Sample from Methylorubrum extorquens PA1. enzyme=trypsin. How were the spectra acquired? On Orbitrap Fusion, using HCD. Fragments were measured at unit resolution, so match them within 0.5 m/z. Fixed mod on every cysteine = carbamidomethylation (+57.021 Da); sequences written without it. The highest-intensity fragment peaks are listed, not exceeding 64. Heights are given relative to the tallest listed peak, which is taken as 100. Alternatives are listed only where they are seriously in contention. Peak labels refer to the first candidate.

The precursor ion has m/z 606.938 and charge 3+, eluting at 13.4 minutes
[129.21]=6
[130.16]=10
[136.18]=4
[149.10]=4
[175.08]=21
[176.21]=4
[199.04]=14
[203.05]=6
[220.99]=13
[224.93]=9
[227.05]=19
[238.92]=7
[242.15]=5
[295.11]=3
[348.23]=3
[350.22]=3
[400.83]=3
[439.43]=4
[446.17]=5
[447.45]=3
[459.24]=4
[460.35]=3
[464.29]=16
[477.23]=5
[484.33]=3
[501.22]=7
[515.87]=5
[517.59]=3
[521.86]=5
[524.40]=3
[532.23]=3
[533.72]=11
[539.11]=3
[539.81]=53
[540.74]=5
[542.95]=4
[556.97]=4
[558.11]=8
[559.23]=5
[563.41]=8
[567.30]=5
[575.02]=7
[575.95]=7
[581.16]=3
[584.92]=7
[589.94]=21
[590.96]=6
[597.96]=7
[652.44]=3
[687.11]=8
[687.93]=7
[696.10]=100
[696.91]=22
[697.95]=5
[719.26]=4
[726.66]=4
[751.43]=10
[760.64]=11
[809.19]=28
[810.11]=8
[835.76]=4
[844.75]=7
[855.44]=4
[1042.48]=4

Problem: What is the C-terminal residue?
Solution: Lysine [K].

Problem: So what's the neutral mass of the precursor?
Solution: Neutral mass: 1817.792 Da; formula: (m/z − 1.00728) × 3.

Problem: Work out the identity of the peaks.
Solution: 130.16 y(1)-17; 136.18 imm(Y); 175.08 a(2); 203.05 b(2); 348.23 y(4); 459.24 y(5)-17; 464.29 y(13)(3+); 539.81 y(15)(3+); 563.41 y(16)(3+); 589.94 y(11)(2+); 696.10 y(13)(2+); 751.43 y(14)-18(2+); 760.64 y(14)(2+); 809.19 y(15)(2+); 855.44 y(8)

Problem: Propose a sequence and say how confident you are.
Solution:
1. MAPEPDHGEESYKGSGK (very high, 99%)

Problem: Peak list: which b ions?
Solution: b2.

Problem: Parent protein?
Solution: SDR family oxidoreductase (KEC54_23560, A0AAX3WCW7), residues 27 to 43; number of other genes with the same peptide: 1.

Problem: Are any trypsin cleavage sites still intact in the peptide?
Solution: The chain stayed uncut after K13, which makes 1.